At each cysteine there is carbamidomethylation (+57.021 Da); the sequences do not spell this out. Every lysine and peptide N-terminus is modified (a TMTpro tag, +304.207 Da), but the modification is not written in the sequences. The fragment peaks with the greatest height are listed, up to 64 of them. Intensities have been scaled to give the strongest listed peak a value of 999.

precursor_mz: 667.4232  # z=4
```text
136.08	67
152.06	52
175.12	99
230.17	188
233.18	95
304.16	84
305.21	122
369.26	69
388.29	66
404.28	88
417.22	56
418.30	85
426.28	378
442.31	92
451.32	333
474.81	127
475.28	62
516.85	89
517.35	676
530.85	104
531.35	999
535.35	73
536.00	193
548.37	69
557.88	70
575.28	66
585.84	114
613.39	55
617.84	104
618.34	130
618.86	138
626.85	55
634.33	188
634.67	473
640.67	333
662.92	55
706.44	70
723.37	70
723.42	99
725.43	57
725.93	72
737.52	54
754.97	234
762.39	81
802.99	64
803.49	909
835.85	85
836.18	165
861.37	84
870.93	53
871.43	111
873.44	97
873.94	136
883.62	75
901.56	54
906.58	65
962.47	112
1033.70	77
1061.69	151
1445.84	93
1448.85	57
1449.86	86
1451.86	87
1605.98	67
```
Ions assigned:
| m/z | ion |
|---|---|
| 451.32 | y1+ +K |
| 883.62 | y2+ +K |
| 442.31 | y2++ |
| 535.35 | y4++ +AD |
| 613.39 | y6++ +GV |
| 662.92 | y7++ +V |
| 706.44 | y8++ +S |
| 754.97 | y9++ +P |
| 1605.98 | y10+ +P |
| 803.49 | y10++ |
| 536.00 | y10+++ |
| 737.52 | b1+ +K |
| 369.26 | b1++ |
| 426.28 | b2++ +N |
| 474.81 | b3++ +P |
| 1061.69 | b4+ +L |
| 531.35 | b4++ |
| 1033.70 | a4+ |
| 305.21 | intact tag |
Proposed sequence: KNPLPPSVGVADKK, almost certain, 99%
Formula: C97[13C]28H212N22[15N]8O31; Calculated monoisotopic mass: 2665.6637 Da; Precursor error: -0.0 ppm; Matched intensity: 44%; Cleavages seen: 11 of 13; Protein match: SERPINE1 mRNA-binding protein 1 (Serbp1, Q9CY58); Species: Mus musculus; Order taken from the database: G9-V10, A11-D12

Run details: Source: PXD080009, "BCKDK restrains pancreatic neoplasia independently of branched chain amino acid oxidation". Organism: Mus musculus. Recorded for this sample: material: pancreas tissue; extract: phosphopeptide enrichment (Fe-NTA). The proteins had been digested by trypsin. The fragmentation method was HCD, and the measurements were made on Orbitrap Fusion Lumos.